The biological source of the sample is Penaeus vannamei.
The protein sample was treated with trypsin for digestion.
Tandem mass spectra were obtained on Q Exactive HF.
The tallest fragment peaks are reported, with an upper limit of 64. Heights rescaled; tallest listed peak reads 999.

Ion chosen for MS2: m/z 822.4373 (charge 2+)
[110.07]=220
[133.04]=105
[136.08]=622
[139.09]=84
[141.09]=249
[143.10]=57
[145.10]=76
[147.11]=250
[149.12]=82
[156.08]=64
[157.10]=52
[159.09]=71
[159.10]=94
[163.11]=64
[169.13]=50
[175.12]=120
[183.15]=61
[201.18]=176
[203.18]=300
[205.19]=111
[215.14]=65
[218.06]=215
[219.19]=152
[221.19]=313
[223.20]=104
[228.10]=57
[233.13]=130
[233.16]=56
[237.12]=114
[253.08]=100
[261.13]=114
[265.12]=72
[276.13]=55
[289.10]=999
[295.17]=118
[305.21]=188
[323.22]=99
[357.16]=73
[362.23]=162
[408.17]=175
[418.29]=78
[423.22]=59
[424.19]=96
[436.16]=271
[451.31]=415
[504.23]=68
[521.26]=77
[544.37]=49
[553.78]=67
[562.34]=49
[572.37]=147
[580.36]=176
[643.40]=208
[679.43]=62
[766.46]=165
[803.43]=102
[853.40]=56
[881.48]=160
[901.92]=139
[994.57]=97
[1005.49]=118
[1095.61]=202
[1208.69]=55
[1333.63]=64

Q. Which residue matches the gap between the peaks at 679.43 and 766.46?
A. Subtraction gives 87.03, which matches the residue mass of serine (S) (87.03).

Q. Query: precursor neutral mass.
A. 1642.860 Da, from (m/z − 1.00728) × 2.

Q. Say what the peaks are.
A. 451.31 y1 +K[iTRAQ8plex]; 580.36 y2 +E; 679.43 y3 +V; 766.46 y4 +S; 881.48 y5 +D; 994.57 y6 +L; 1095.61 y7 +T; 1208.69 y8 +I; 218.06 b2 +C[Carbamidomethyl]G; 289.10 b3 +A; 436.16 b4 +F; 562.34 y2-H2O; 133.04 a1; 408.17 a4; 276.13 int(GAF)

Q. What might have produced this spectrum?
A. C[Carbamidomethyl]GAFITLDSVEK[iTRAQ8plex] (0.99)

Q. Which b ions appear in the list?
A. b2, b3 and b4.

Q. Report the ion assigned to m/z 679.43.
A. The peak at m/z 679.43 is y3: the last 3 residues (VEK), charge 1+.